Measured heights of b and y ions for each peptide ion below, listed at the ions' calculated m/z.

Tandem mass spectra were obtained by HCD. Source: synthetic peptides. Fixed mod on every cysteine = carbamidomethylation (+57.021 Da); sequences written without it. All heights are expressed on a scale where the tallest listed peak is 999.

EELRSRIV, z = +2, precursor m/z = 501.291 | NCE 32
118.09 89 y1
231.17 75 y2
259.09 93 b2
372.25 999 y6^2+
386.21 258 b6^2+
436.77 285 y7^2+
442.75 163 b7^2+
474.30 247 y4
528.28 37 b4

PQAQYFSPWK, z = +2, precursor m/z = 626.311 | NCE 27
147.11 180 y1
226.12 999 b2
297.16 294 b3
333.19 67 y2
425.21 173 b4
430.24 360 y3
517.28 290 y4
577.79 138 y9^2+
588.28 135 b5
664.35 214 y5
735.35 137 b6
822.38 134 b7
827.41 298 y6
955.47 214 y7
1026.50 809 y8
1154.56 151 y9

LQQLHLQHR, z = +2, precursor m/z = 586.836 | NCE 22
175.12 633 y1
242.15 596 b2
312.18 386 y2
370.21 619 b3
440.24 537 y3
466.26 999 y7^2+
483.29 306 b4
530.29 448 y8^2+
553.32 723 y4
620.35 474 b5
690.38 933 y5
733.44 395 b6
803.46 445 y6
861.49 384 b7
931.52 733 y7
998.55 360 b8

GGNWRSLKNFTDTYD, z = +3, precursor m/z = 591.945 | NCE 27
134.04 861 y1
297.11 516 y2
571.27 155 b5
580.80 103 b10^2+
631.33 230 b11^2+
680.33 74 y11^2+
688.84 800 b12^2+
739.36 999 b13^2+
771.39 321 b7
820.89 251 b14^2+

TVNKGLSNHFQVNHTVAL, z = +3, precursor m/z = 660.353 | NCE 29
132.10 703 y1
201.12 999 b2
203.14 407 y2
315.17 164 b3
476.25 436 b9^2+
549.79 250 b10^2+
613.82 147 b11^2+
654.36 630 y6
720.37 693 b13^2+
768.90 257 y14^2+
788.90 695 b14^2+
814.44 208 b8
839.43 273 b15^2+
889.97 345 y16^2+

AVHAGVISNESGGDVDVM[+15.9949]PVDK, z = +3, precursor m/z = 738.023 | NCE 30
147.11 74 y1
171.11 25 b2
262.14 263 y2
308.17 190 b3
324.70 26 b7^2+
352.69 25 y6^2+
361.21 31 y3
368.21 21 b8^2+
379.21 134 b4
425.23 52 b9^2+
436.23 135 b5
458.26 999 y4
459.73 52 y8^2+
489.75 152 b10^2+
533.27 37 b11^2+
535.30 519 b6
561.78 23 b12^2+
590.29 32 b13^2+
605.30 316 y5
617.78 15 y12^2+
647.80 101 b14^2+
648.38 455 b7
697.34 14 b15^2+
704.36 287 y6
735.41 160 b8
754.85 37 b16^2+
804.39 27 b17^2+
819.39 717 y7
849.46 185 b9
917.43 23 y18^2+
918.46 227 y8
978.50 219 b10
1033.48 105 b21^2+
1033.49 105 y9
1065.53 73 b11
1090.51 134 y10
1122.55 42 b12
1147.53 221 y11
1179.58 29 b13
1234.56 147 y12
1294.60 109 b14
1363.60 22 y13
1508.70 21 b16

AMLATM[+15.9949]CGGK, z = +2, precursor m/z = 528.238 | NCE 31
147.11 203 y1
203.08 987 b2
261.16 93 y3
316.17 233 b3
335.14 128 y6^2+
421.19 193 y4
568.22 170 y5
669.27 696 y6
740.31 999 y7
853.39 732 y8

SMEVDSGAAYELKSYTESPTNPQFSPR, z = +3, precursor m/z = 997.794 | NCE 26
175.12 36 y1
219.08 643 b2
272.17 158 y2
348.12 999 b3
359.20 247 y3
366.20 90 y6^2+
423.22 31 y7^2+
447.19 182 b4
506.27 99 y4
522.27 284 y9^2+
562.22 86 b5
565.78 128 y10^2+
634.33 36 y5
649.25 60 b6
680.83 19 y12^2+
706.27 34 b7
731.38 674 y6
734.83 21 b14^2+
777.31 89 b8
845.43 133 y7
848.35 73 b9
869.92 128 y15^2+
926.47 111 y16^2+
931.41 35 b17^2+
946.47 94 y8
974.93 20 b18^2+
990.99 90 y17^2+
1011.41 30 b10
1043.53 749 y9
1072.52 178 y18^2+
1108.04 203 y19^2+
1130.56 354 y10
1140.45 26 b11
1143.56 91 y20^2+
1172.07 234 y21^2+
1215.58 320 y22^2+
1253.54 28 b12
1259.60 167 y11
1273.10 587 y23^2+
1322.63 273 y24^2+
1360.65 212 y12
1387.15 192 y25^2+
1523.71 63 y13
1610.74 149 y14
1631.73 23 b15
1738.84 33 y15

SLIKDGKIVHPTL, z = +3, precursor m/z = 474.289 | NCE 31
132.10 322 y1
201.12 577 b2
233.15 337 y2
314.21 110 b3
330.20 999 y3
428.27 82 b8^2+
432.77 409 y8^2+
442.30 50 b4
467.26 150 y4
490.28 63 y9^2+
546.33 952 b10^2+
554.33 469 y10^2+
557.33 632 b5
566.33 154 y5
594.86 62 b11^2+
610.87 918 y11^2+
645.38 83 b12^2+
667.41 56 y12^2+
679.41 294 y6
742.45 73 b7
864.53 56 y8
979.56 211 y9